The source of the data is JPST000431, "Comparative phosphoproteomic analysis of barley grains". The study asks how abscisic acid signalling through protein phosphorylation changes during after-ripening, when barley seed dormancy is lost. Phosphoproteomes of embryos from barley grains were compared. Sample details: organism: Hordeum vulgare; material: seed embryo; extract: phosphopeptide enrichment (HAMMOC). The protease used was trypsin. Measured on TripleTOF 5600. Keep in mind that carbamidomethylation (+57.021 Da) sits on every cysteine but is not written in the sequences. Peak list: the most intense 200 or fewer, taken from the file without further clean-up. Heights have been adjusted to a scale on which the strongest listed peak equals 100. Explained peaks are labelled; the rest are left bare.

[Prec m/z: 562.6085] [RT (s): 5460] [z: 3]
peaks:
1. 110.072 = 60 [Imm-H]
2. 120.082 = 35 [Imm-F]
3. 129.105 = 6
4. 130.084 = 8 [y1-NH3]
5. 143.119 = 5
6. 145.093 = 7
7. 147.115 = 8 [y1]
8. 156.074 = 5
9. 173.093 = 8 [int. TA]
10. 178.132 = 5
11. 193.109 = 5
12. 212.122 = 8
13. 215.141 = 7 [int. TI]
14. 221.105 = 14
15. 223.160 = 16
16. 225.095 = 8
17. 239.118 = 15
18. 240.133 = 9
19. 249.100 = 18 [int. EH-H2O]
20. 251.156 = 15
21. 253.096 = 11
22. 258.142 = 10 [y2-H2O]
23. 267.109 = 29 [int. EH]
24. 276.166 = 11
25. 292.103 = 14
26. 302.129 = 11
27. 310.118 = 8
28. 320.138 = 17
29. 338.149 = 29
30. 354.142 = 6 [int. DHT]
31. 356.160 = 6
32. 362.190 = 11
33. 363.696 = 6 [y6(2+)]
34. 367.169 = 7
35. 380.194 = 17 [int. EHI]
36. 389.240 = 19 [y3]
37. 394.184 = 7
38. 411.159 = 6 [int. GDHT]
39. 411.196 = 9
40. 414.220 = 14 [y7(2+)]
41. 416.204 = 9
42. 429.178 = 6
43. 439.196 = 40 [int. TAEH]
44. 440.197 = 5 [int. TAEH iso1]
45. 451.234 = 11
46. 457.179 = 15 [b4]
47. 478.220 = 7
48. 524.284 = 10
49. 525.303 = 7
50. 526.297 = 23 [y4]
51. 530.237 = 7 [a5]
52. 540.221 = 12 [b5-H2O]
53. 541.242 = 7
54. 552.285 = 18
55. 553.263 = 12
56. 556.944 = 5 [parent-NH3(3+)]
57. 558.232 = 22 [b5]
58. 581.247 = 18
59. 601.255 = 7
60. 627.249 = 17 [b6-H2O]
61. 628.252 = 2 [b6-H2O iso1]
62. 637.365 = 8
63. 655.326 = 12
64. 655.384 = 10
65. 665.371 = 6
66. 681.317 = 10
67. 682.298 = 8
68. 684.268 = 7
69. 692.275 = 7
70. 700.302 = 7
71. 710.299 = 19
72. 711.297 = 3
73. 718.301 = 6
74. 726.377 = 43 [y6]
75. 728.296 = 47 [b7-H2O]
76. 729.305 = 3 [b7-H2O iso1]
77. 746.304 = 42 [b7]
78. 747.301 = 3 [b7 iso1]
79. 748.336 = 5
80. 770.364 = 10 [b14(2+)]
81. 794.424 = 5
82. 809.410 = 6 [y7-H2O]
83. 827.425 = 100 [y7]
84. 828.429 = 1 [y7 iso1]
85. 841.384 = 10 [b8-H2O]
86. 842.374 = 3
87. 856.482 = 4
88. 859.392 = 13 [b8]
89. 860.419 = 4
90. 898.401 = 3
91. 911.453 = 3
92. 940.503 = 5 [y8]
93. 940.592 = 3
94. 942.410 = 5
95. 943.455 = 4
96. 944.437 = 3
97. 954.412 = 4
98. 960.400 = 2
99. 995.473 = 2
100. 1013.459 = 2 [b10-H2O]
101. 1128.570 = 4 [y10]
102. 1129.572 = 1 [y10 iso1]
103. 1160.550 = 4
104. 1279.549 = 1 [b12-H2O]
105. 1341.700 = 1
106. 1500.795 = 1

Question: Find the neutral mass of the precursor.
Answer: The calculation (m/z − 1.00728) × 3 returns 1684.804 Da.

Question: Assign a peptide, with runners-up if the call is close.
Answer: {"FGDHTSTITAEHIEK": "near certain, 99%"}

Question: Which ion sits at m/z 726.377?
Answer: The signal at m/z 726.377 corresponds to y6, namely the last 6 residues (AEHIEK), charge 1+.

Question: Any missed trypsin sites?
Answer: No missed cleavages.